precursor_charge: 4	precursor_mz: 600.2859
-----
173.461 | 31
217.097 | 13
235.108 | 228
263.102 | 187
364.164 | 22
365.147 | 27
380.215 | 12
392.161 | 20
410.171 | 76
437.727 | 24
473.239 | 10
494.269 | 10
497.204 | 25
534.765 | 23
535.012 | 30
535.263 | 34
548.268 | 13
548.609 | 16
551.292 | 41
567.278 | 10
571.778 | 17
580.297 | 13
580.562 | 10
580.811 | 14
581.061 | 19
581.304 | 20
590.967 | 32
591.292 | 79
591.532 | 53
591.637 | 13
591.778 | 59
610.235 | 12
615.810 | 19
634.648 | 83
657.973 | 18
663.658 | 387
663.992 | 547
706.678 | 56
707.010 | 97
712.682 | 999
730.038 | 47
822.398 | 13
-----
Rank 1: DFFSMKPEWENLN[Deamidated]QSNVRR (80%) or DFFSMKPEWENLNQSN[Deamidated]VRR (15%)
The site of the modification is ambiguous.
From protein: Solute carrier family 12 member 5 (Slc12a5, Q91V14) | Position in protein: 1053-1071 | Neutral mass: 2397.114 Da
Marked peaks, assuming the first:
-----
173.461 | 31 n/a
217.097 | 13 n/a
235.108 | 228 a(2)
263.102 | 187 b(2)
364.164 | 22 n/a
365.147 | 27 n/a
380.215 | 12 y(6)^2+
392.161 | 20 b(3)-H2O
410.171 | 76 b(3)
437.727 | 24 y(7)^2+
473.239 | 10 n/a
494.269 | 10 y(8)^2+
497.204 | 25 b(4)
534.765 | 23 y(17)^4+
535.012 | 30 y(17)^4+ isotope
535.263 | 34 y(17)^4+ 2nd isotope
548.268 | 13 y(13)^3+
548.609 | 16 n/a
551.292 | 41 y(9)^2+
567.278 | 10 n/a
571.778 | 17 n/a
580.297 | 13 n/a
580.562 | 10 n/a
580.811 | 14 n/a
581.061 | 19 n/a
581.304 | 20 n/a
590.967 | 32 y(14)^3+
591.292 | 79 n/a
591.532 | 53 n/a
591.637 | 13 n/a
591.778 | 59 n/a
610.235 | 12 b(5)-H2O
615.810 | 19 y(10)^2+
634.648 | 83 y(15)^3+
657.973 | 18 n/a
663.658 | 387 y(16)^3+
663.992 | 547 y(16)^3+ isotope
706.678 | 56 n/a
707.010 | 97 n/a
712.682 | 999 y(17)^3+
730.038 | 47 n/a
822.398 | 13 n/a
-----

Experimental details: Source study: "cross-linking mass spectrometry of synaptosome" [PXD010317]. The sample is from Mus musculus. Sample details: run type: fraction series; strain: C57BL/6; material: hippocampus; extract: synaptosome fraction; treatment: DSSO cross-linking; fraction: SCX fraction 17. Enzyme used for proteolysis: trypsin. Acquisition: CID on LTQ Orbitrap Elite.